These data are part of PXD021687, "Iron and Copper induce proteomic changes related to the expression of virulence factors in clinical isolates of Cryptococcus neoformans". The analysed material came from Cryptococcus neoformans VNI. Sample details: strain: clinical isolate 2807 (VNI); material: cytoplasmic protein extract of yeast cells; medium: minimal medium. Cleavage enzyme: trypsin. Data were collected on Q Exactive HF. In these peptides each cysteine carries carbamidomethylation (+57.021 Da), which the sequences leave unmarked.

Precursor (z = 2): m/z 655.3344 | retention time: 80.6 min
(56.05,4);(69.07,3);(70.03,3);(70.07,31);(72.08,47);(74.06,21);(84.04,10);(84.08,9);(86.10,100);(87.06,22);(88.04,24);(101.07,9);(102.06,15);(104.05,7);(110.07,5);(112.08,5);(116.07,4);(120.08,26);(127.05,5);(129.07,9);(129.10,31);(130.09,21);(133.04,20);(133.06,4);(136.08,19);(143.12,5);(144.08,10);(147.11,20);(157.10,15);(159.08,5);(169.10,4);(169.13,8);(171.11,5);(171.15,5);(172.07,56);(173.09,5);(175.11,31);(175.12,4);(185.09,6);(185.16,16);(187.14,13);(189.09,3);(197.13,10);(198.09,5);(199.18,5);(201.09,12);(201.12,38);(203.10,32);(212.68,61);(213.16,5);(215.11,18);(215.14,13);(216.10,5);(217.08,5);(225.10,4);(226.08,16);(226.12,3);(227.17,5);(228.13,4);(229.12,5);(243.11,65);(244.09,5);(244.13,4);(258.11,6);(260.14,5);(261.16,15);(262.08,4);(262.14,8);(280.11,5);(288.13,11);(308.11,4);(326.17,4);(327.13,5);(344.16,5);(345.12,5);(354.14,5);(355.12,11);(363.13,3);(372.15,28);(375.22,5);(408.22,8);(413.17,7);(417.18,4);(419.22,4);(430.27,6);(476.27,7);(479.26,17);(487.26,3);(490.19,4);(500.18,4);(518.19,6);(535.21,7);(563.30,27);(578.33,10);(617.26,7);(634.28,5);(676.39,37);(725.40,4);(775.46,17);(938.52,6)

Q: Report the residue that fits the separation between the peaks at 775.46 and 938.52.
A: A residue mass of 163.06, that of tyrosine (Y), matches the observed gap of 163.06.

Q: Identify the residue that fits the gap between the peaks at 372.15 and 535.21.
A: Spacing 163.06 -> tyrosine (Y), residue mass 163.06.

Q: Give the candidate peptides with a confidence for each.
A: {"NGAEYVLSTLDK": "99%"}

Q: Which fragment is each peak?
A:
imm(L/I) 86.10
b3 243.11
b2 172.07
imm(V) 72.08
int LS 201.12
y6 676.39
y1-H2O 129.10
b4 372.15
y5 563.30
imm(D) 88.04
a1 87.06
y1-NH3 130.09
imm(T) 74.06
y1 147.11
imm(Y) 136.08
a3 215.11
y7 775.46
int VL-CO 185.16
b3-NH3 226.08
imm(E) 102.06
int TL 215.14
int TL-CO 187.14
int AE 201.09
b4-NH3 355.12
int TL-H2O 197.13
imm(E-H2O) 84.04
a2 144.08
imm(K-NH3) 84.08
int GA-CO 101.07
int GA 129.07
y2 262.14
b5 535.21
y4 476.27
b6-NH3 617.26
y8 938.52
int GAE 258.11
b5-NH3 518.19
int AE-CO 173.09
y3 375.22
int VL 213.16
b4-H2O 354.14
b6 634.28
a4 344.16
int LD 229.12
b3-H2O 225.10
y2-H2O 244.13
int ST 189.09

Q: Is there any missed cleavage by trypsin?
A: Zero missed sites.

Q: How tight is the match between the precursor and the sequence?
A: Compared with the calculated m/z (655.3353), the error amounts to -1.4 ppm.